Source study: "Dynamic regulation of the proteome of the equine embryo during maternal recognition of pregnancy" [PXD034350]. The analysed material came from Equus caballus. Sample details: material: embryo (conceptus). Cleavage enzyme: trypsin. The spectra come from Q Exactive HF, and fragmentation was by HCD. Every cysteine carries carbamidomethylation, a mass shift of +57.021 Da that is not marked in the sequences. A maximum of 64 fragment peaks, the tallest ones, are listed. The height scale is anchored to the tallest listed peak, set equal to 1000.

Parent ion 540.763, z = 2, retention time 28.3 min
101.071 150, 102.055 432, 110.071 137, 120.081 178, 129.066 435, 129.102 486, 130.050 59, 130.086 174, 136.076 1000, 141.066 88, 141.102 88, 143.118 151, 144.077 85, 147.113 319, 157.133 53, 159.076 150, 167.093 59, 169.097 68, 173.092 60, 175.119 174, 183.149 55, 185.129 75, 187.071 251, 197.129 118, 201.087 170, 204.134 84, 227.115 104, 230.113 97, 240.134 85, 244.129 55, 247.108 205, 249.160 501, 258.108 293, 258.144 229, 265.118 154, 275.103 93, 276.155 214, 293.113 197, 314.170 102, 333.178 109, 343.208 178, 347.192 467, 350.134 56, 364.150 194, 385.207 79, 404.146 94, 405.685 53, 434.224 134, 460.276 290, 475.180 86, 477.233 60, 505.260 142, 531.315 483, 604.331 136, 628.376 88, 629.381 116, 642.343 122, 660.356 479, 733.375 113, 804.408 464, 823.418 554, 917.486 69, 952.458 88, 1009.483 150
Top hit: AGEYEALAEK
P(correct): 0.99
Formula: C47H73N11O18
Theoretical neutral mass: 1079.5135 Da
Matched intensity: 66%
Cleavages seen: 9 of 9
Source protein: Formimidoyltransferase-cyclodeaminase (FTCD, A0A9L0R6P5)
Protein positions: 143-152
Organism: Equus caballus
Order not shown by the fragments: none
Explained peaks: 147.113 = y1, 276.155 = y2, 347.192 = y3, 460.276 = y4, 531.315 = y5, 660.356 = y6, 823.418 = y7, 952.458 = y8, 1009.483 = y9, 129.066 = b2, 258.108 = b3, 129.102 = y1-H2O, 130.086 = y1-NH3, 258.144 = y2-H2O, 642.343 = y6-H2O, 101.071 = a2, 230.113 = a3, 157.133 = internal AL-CO, 159.076 = internal GE-CO, 173.092 = internal EA-CO, 185.129 = internal AL, 187.071 = internal GE, 201.087 = internal EA, 265.118 = internal EY-CO, 275.103 = internal EY-H2O, 293.113 = internal EY, 314.170 = internal EAL, 350.134 = internal GEY, 364.150 = internal YEA, 385.207 = internal EALA, 102.055 = immonium E, 136.076 = immonium Y
Looks chimeric with: YLAEVATGEK, charge 2, m/z 540.78; its peaks: 333.178 = y3, 434.224 = y4, 477.233 = b4, 505.260 = y5, 604.331 = y6, 733.375 = y7, 804.408 = y8